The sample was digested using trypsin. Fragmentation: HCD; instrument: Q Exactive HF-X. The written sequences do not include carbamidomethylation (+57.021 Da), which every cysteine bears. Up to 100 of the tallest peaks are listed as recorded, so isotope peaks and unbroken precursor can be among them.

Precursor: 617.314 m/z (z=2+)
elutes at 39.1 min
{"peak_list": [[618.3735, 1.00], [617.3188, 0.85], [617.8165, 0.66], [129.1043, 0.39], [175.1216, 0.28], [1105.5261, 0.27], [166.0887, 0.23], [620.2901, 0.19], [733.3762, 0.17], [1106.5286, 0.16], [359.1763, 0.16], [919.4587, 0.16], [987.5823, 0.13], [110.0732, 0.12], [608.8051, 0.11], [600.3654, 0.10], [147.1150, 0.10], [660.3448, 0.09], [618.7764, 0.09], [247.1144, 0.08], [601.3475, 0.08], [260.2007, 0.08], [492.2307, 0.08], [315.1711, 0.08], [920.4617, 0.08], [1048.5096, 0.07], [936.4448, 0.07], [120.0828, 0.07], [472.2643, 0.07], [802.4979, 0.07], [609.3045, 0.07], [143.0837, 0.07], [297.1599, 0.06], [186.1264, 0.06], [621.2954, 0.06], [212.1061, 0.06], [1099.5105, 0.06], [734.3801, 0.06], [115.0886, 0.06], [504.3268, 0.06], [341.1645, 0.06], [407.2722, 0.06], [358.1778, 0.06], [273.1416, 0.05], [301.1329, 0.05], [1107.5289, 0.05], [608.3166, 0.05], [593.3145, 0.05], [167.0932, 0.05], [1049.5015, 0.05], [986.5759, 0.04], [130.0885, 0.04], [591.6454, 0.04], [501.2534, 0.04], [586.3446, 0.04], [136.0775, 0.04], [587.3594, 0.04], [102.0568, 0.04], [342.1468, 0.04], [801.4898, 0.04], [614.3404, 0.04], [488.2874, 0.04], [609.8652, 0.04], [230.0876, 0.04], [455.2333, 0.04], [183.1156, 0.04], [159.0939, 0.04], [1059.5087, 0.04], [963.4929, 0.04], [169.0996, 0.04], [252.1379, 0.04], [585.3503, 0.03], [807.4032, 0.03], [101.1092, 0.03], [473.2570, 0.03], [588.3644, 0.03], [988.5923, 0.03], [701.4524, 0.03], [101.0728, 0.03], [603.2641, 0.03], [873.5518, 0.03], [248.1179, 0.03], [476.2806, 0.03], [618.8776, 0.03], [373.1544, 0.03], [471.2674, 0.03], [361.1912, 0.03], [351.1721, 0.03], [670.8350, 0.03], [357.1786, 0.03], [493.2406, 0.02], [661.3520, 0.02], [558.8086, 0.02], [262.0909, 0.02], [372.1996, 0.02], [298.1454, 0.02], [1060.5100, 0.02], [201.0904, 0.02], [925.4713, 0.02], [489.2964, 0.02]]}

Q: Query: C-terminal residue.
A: That is arginine (R).

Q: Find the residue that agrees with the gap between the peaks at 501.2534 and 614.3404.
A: Subtraction gives 113.0870, which matches the residue mass of leucine or isoleucine (L/I) (113.0841).

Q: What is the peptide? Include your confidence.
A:
#1 KGEWIQMADR, near certain

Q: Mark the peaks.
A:
- y1+ +R, 175.1216
- y3+ +AD, 361.1912
- y4+ +M, 492.2307
- y5+ +Q, 620.2901
- y6+ +I, 733.3762
- y7+ +W, 919.4587
- y8+ +E, 1048.5096
- y9+ +G, 1105.5261
- b2+ +KG, 186.1264
- b3+ +E, 315.1711
- b4+ +W, 501.2534
- b5+ +I, 614.3404
- b9+, 1059.5087
- y5-NH3+, 603.2641
- b2-NH3+, 169.0996
- b3-H2O+, 297.1599
- b3-NH3+, 298.1454
- a1+, 101.1092
- a4+, 473.2570
- a5+, 586.3446
- precursor-NH3++, 608.8051
- precursor++, 617.3188
- int(GEW), 373.1544
- imm Q, 101.0728
- imm E, 102.0568
- imm W, 159.0939
- precursor-NH3++ iso1, 609.3045
- precursor++ iso1, 617.8165
- y5+ iso1, 621.2954
- y6+ iso1, 734.3801
- y7+ iso1, 920.4617
- b9+ iso1, 1060.5100
- y9+ iso1, 1106.5286
- y9+ iso2, 1107.5289
Probable second peptide in the scan: VM[Oxidation]NATLVNNLK/2 at m/z 616.85, with y1+ 147.1150, b2+ 247.1144, y2+ 260.2007, y4+ 488.2874, y5+ 587.3594, y7+ 801.4898, y9+ 986.5759